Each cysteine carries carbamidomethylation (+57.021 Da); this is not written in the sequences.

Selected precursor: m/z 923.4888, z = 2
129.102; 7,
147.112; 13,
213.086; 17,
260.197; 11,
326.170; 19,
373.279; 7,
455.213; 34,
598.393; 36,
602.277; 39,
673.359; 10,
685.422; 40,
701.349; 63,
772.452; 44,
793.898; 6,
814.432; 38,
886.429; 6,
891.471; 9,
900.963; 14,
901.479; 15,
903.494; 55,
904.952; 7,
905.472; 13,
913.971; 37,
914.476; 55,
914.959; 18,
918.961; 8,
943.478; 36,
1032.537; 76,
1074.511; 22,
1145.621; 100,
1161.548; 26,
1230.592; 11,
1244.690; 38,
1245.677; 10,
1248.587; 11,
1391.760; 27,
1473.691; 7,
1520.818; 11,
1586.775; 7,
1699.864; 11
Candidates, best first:
  PDLEFVLEMSSPQLIK	99%
Mods: none | Formula: C84H136N18O26S | Theoretical neutral mass: 1844.9594 Da | Precursor error: +2.0 ppm | Backbone bonds with an ion: 13 of 15 | Measured neutral mass: 1844.963 Da | Residues the ladder does not order: P1-D2, P12-Q13
Annotated peaks: [(147.112, "y1"), (260.197, "y2"), (373.279, "y3"), (598.393, "y5"), (685.422, "y6"), (772.452, "y7"), (903.494, "y8"), (1032.537, "y9"), (1145.621, "y10"), (1244.690, "y11"), (1391.760, "y12"), (213.086, "b2"), (326.170, "b3"), (455.213, "b4"), (602.277, "b5"), (701.349, "b6"), (814.432, "b7"), (943.478, "b8"), (1074.511, "b9"), (1161.548, "b10"), (1248.587, "b11"), (1473.691, "b13"), (1586.775, "b14"), (1699.864, "b15"), (129.102, "y1-H2O"), (673.359, "a6"), (914.476, "prec-H2O++")]

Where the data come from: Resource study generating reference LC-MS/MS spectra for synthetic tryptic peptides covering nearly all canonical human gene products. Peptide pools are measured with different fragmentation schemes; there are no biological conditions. Conditions of this sample: run type: standard. Ions fragmented via HCD. The peptides are synthetic standards.